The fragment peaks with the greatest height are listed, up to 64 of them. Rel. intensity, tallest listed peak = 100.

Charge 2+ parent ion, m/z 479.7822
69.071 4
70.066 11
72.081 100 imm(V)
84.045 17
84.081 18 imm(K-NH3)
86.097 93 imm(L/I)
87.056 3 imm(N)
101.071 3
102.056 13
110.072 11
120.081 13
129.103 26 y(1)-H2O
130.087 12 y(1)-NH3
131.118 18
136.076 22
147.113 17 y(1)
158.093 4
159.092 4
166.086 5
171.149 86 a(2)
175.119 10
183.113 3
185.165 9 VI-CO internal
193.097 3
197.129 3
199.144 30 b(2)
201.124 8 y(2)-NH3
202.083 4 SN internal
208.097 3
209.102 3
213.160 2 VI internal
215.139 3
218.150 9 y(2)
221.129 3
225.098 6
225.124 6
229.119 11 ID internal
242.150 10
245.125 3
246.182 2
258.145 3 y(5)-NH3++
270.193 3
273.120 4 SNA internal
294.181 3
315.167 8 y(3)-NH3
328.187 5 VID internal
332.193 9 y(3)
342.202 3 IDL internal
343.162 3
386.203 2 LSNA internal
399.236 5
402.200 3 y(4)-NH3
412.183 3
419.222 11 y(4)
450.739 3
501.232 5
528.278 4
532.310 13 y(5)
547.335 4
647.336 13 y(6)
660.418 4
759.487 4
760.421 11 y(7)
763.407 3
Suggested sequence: VVIDLSNAK, 99%
Mods: none
Chemical formula: C42H75N11O14
Theoretical neutral mass: 957.5495 Da
Bonds covered: 7 of 8
Observed mass: 957.550 Da
Order taken from the database: none

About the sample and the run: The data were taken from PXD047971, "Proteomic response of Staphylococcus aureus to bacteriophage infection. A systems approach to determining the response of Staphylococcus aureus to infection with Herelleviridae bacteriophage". Species sampled: Staphylococcus aureus. Conditions of this sample: strain: SA191REV (sequence type 239); material: cells; medium: LB. The peptides come from proteins digested with trypsin. Mass spectrometer: Q Exactive HF.